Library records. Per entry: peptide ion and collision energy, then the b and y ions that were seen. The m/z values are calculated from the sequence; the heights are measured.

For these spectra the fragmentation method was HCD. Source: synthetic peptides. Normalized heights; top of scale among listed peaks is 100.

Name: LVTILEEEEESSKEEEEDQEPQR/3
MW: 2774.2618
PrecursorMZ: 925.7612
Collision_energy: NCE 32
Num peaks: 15
175.1190 55 y1
213.1598 100 b2
314.2074 56 b3
400.2303 100 y3
657.3315 62 y5
772.3584 22 y6
860.3688 35 y14^2
901.4010 44 y7
989.4114 30 y16^2
1053.9327 31 y17^2
1118.4540 59 y18^2
1159.4862 46 y9
1174.9961 75 y19^2
1282.0619 54 y21^2
1288.5288 38 y10

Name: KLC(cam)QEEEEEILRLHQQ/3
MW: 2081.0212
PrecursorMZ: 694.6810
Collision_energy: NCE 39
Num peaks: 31
147.0764 100 y1
242.1863 38 b2
275.1350 37 y2
330.1627 3 b5^2
397.7352 3 y6^2
402.2169 26 b3
412.1939 61 y3
454.2773 6 y7^2
525.2780 17 y4
530.2755 12 b4
583.3198 6 y9^2
647.8411 4 y10^2
659.3181 27 b5
681.3791 56 y5
779.3825 36 b12^2
788.3607 23 b6
794.4631 80 y6
835.9246 10 b13^2
904.4540 15 b14^2
907.5472 51 y7
917.4033 17 b7
920.9283 4 y14^2
1036.5898 35 y8
1046.4459 16 b8
1165.6324 29 y9
1175.4885 14 b9
1288.5725 8 b10
1294.6750 21 y10
1401.6566 8 b11
1423.7175 10 y11
1552.7601 5 y12

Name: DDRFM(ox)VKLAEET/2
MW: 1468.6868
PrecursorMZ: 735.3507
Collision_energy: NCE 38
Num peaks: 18
120.0655 40 y1
231.0612 6 b2
249.1081 12 y2
378.1507 3 y3
387.1623 33 b3
390.6709 3 b6^2
454.7184 4 b7^2
511.2604 23 b8^2
534.2307 18 b4
546.7789 9 b9^2
562.2719 3 y5
611.3002 6 b10^2
681.2661 50 b5
690.3668 7 y6
780.3345 100 b6
908.4294 25 b7
1021.5135 7 b8
1092.5507 6 b9

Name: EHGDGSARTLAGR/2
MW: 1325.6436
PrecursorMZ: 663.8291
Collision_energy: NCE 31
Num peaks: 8
175.1190 3 y1
267.1088 10 b2
439.1572 9 b4
444.7541 100 y9^2
599.3078 62 y12^2
888.5010 10 y9
1060.5494 3 y11
1152.5392 4 b12

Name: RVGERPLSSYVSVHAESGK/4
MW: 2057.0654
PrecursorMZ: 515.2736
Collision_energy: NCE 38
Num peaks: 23
147.1128 30 y1
204.1343 14 y2
291.1663 31 y3
299.6746 6 b5^2
314.6561 39 y6^2
420.2089 15 y4
442.2408 6 b4
448.2591 4 b8^2
491.2460 45 y5
491.7751 43 b9^2
523.2828 21 b14^3
546.9619 8 b15^3
573.3067 68 b10^2
589.9761 7 b16^3
618.9868 3 b17^3
622.8409 30 b11^2
628.3049 40 y6
666.3569 100 b12^2
715.8912 72 b13^2
727.3734 9 y7
784.4206 5 b14^2
814.4053 15 y8
913.4738 4 y9

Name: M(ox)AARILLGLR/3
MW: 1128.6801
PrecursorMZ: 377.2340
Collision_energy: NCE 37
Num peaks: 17
144.6051 1 y2^2
175.1190 96 y1
219.0798 3 b2
223.6126 6 b4^2
229.6579 1 y4^2
288.2030 8 y2
290.1169 1 b3
345.2245 100 y3
420.7925 5 y7^2
446.2180 14 b4
456.3111 24 y8^2
458.3085 90 y4
491.8297 23 y9^2
559.3021 5 b5
571.3926 46 y5
672.3862 2 b6
684.4767 26 y6

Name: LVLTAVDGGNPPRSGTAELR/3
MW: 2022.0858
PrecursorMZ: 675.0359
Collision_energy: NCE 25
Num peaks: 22
175.1190 1 y1
213.1598 54 b2
288.2030 7 y2
326.2438 14 b3
427.2915 10 b4
493.7725 1 y9^2
498.3286 12 b5
542.2989 17 y10^2
597.3970 6 b6
599.3204 2 y11^2
627.8311 7 y12^2
656.3419 48 y13^2
712.4240 2 b7
713.8553 90 y14^2
733.3839 1 y7
763.3895 100 y15^2
769.4454 1 b8
798.9081 78 y16^2
849.4319 98 y17^2
905.9739 99 y18^2
940.5098 1 b10
955.5081 4 y19^2

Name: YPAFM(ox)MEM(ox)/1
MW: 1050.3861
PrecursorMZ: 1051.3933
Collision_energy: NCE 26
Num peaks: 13
166.0532 5 y1
261.1234 13 b2
295.0958 14 y2
332.1605 13 b3
426.1363 26 y3
479.2289 30 b4
573.1717 45 y4
626.2643 61 b5
720.2401 39 y5
757.3048 65 b6
791.2772 13 y6
886.3474 100 b7
888.3300 49 y7